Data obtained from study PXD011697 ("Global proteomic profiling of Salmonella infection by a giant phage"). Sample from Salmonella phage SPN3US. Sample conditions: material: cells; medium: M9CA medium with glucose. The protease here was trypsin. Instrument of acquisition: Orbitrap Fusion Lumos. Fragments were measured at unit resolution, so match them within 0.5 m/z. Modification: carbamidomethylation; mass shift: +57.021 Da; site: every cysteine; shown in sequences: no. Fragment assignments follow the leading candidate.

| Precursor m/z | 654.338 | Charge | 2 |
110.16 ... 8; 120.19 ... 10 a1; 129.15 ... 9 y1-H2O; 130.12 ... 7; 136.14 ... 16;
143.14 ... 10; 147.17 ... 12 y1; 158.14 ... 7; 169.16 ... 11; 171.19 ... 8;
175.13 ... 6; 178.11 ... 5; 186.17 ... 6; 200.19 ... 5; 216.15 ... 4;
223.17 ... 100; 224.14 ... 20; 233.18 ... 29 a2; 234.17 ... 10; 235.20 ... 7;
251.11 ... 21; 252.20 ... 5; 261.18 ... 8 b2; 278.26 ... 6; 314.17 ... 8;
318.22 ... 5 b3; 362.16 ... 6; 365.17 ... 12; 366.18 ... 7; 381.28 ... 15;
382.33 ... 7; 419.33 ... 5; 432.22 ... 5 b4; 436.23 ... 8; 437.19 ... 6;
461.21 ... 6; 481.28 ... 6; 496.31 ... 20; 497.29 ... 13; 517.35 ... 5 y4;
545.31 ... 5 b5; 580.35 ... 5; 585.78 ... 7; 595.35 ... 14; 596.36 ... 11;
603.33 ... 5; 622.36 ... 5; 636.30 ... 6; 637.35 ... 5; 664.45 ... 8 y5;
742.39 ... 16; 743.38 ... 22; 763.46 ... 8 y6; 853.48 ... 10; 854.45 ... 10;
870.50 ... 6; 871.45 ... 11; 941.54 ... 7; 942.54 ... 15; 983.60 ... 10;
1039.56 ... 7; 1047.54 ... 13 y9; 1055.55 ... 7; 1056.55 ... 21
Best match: M[Oxidation]IGNLVM[Oxidation]EQLK [0.90]
Monoisotopic mass: 1306.6625 Da; Matched intensity: 17%; Bond coverage: 7 of 10; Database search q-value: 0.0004; Observed mass: 1306.661 Da; Order not fixed by the main ion series: M1-I2, E8-L10